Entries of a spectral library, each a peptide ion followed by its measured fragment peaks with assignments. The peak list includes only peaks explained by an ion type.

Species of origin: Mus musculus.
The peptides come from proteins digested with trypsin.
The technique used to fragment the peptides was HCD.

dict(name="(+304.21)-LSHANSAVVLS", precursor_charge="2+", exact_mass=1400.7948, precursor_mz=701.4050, mass=[305.215, 414.239, 448.750, 457.755, 484.269, 493.274, 505.332, 542.808, 592.342, 642.390, 713.427, 1084.607], relInt=[20, 38, 37, 42, 100, 75, 8, 84, 24, 10, 8, 6], label=["cleaved tag", "b(5)++", "b(6)-H2O++", "b(6)++", "b(7)-H2O++", "b(7)++", "b(2)+", "b(8)++", "b(9)++", "b(3)+", "b(4)+", "b(8)+"])
Est. probability: 99%